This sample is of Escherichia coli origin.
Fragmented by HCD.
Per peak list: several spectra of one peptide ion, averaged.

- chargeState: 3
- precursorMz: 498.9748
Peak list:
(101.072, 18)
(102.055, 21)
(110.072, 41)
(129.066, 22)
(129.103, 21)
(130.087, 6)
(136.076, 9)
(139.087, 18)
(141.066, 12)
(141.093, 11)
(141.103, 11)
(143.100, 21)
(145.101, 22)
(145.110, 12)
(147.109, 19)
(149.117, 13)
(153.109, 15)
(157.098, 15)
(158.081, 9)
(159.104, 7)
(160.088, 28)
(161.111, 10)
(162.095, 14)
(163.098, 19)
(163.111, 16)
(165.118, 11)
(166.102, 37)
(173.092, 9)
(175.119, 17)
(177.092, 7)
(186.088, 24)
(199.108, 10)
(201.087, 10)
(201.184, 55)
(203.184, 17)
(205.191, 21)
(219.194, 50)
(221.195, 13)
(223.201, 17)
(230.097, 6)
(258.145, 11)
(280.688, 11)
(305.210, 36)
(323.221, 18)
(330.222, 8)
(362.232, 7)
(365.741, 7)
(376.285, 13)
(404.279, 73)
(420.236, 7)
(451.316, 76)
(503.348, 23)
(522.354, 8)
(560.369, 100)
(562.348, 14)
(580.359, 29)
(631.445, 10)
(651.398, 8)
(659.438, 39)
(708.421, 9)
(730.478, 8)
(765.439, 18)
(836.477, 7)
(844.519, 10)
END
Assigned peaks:
451.316 → y1
580.359 → y2
651.398 → y3
708.421 → y4
765.439 → y5
836.477 → y6
404.279 → b1
503.348 → b2
560.369 → b3
659.438 → b4
730.478 → b5
844.519 → b7
562.348 → y2-H2O
376.285 → a1
631.445 → a4
186.088 → AGG internal
102.055 → Imm-E
305.210 → intact tag
Candidates, best first: {"(+304.21)-VVGVAGGAEK(+304.21)": "99%"}
PTMs: an iTRAQ 8-plex tag on the N-terminus and an iTRAQ 8-plex tag on K10
Formula: C52[13C]14H115N17[15N]2O19
Theoretical neutral mass: 1493.9027 Da
Share of listed intensity explained: 41%
Backbone bonds with an ion: 9 of 9
Protein match: NADPH-dependent curcumin reductase (curA, P76113)
Position in protein: 177-186
Residues the ladder does not order: none